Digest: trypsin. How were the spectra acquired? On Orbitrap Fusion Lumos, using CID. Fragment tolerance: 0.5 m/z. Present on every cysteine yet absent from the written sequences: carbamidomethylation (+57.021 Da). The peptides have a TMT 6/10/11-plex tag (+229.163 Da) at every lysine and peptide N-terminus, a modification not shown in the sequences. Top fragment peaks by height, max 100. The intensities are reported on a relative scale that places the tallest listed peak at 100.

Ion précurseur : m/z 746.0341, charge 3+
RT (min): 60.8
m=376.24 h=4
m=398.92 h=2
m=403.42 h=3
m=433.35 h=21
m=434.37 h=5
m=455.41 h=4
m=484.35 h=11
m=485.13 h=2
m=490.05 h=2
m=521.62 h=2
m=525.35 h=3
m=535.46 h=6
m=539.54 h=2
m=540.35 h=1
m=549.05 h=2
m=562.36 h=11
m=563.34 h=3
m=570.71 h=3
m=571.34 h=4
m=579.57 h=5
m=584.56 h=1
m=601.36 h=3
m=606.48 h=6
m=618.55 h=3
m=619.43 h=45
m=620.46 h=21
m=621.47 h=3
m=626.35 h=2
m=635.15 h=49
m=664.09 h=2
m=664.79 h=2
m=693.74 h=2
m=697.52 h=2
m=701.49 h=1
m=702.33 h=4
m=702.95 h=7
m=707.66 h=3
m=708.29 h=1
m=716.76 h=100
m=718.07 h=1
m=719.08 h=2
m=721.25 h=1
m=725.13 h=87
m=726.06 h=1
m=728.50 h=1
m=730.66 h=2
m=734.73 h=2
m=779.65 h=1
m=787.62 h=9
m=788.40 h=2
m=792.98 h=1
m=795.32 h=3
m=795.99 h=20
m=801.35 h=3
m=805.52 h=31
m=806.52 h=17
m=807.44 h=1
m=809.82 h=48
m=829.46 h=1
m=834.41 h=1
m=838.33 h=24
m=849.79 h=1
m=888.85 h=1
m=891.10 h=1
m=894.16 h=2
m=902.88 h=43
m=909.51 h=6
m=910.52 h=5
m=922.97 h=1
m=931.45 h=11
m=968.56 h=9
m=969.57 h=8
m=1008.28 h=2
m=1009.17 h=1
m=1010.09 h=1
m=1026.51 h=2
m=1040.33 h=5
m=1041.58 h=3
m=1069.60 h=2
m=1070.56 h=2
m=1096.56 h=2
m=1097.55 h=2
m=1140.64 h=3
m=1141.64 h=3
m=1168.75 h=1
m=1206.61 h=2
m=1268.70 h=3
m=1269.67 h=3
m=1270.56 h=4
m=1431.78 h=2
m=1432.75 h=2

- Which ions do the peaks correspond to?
  376.24 y1, 433.35 y2, 562.36 y3, 619.43 y4, 805.52 y5, 403.42 y5++, 968.56 y6, 398.92 b5++, 909.51 b6, 455.41 b6++, 535.46 b7++, 1140.64 b8, 1268.70 b9, 635.15 b9++, 716.76 b10++, 809.82 b11++, 838.33 b12++, 902.88 b13++, 601.36 y4-H2O, 787.62 y5-H2O, 434.37 y2 isotope, 563.34 y3 isotope, 620.46 y4 isotope, 806.52 y5 isotope, 1141.64 b8 isotope

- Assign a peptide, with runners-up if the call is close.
  HGDQEICAQYWGEGK 99%

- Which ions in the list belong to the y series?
  y1, y2, y3, y4, y5 and y6.

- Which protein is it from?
  Receptor-type tyrosine-protein phosphatase C (PTPRC, P08575), residues 1066 to 1080.

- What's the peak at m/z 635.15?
  m/z 635.15 is identified as b9++, representing the first 9 residues (HGDQEICAQ), charge 2+.

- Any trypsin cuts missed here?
  None present.